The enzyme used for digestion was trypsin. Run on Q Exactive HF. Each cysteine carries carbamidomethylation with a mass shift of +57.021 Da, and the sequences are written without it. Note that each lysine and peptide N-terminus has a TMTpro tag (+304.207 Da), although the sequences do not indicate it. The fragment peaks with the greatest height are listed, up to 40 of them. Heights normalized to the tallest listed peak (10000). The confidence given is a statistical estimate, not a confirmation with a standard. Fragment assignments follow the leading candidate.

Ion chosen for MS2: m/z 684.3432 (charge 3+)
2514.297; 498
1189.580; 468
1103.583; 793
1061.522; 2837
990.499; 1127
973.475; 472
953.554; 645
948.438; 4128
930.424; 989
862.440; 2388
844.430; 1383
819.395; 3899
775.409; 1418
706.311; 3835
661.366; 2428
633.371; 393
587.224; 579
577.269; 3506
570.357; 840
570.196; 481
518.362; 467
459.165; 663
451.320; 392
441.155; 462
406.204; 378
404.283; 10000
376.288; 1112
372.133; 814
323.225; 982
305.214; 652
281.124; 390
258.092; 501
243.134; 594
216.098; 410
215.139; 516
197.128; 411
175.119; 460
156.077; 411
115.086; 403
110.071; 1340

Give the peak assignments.
175.119 y1
406.204 y4
577.269 y6
706.311 y7
819.395 y8
948.438 y9
1061.522 y10
1189.580 y11
404.283 b1
661.366 b3
775.409 b4
862.440 b5
990.499 b6
1103.583 b7
930.424 y9-H2O
844.430 b5-H2O
973.475 b6-NH3
376.288 a1
633.371 a3
215.139 internal LE-CO
216.098 internal SQ
243.134 internal LE
258.092 internal PC
372.133 internal PCN
459.165 internal PCNS
587.224 internal PCNSQ
305.214 cleaved tag

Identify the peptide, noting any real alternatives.
VPCNSQLEIEGNSSGR, high

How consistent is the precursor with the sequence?
The computed m/z is 684.3431; the error is therefore +0.2 ppm.

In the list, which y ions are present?
y1, y4, y6, y7, y8, y9, y10 and y11.